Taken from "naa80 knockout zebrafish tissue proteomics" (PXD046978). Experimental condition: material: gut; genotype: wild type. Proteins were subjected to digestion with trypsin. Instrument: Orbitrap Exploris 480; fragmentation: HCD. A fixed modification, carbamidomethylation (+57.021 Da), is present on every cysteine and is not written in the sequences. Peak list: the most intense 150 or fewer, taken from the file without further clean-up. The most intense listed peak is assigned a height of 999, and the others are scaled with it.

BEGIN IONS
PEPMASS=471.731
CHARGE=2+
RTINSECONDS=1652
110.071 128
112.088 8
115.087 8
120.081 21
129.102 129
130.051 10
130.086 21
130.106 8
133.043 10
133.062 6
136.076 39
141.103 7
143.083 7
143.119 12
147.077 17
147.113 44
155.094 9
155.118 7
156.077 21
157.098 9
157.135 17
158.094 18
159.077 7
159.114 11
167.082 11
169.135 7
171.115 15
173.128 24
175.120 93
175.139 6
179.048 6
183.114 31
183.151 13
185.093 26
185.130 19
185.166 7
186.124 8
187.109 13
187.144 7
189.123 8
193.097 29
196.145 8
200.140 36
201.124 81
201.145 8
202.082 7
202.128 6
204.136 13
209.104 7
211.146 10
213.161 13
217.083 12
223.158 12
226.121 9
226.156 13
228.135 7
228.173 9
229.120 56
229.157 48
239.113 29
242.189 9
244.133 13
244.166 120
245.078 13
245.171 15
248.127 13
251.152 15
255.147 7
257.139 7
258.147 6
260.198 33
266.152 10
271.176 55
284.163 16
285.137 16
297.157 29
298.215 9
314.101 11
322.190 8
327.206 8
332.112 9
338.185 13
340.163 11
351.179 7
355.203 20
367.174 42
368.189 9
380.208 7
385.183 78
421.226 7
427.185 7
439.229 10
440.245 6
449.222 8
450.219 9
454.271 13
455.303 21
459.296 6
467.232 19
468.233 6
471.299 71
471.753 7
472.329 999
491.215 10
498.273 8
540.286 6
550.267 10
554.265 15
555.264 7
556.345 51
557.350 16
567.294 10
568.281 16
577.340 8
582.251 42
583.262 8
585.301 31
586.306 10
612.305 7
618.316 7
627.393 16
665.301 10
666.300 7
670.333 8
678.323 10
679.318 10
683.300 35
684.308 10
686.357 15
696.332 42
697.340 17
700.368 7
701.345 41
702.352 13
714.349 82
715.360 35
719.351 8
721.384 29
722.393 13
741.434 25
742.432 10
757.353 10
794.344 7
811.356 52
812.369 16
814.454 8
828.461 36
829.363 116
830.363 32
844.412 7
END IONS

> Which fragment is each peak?
- H immonium, 110.071
- y1-NH3, 130.051
- y1, 147.077
- a2, 201.124
- a2 isotope, 202.128
- b2, 229.120
- y2, 248.127
- int DES-H2O, 314.101
- int DES, 332.112
- int SIH, 338.185
- y3-H2O, 367.174
- y3, 385.183
- b4-H2O, 427.185
- y4, 498.273
- y5-H2O, 567.294
- y5-NH3, 568.281
- y5, 585.301
- y5 isotope, 586.306
- y6-H2O, 696.332
- y6-H2O isotope, 697.340
- y6, 714.349
- y7-H2O, 811.356
- y7, 829.363
- y7 isotope, 830.363

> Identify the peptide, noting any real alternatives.
IDESIHTQ - confident, 99%

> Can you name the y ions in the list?
y1, y2, y3, y4, y5, y6 and y7.

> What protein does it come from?
Eukaryotic translation initiation factor 3 subunit L (eif3l, Q7T2A5), residues 381 to 388.

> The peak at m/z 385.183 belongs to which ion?
At m/z 385.183 the ion is y3, which denotes the last 3 residues (HTQ), charge 1+.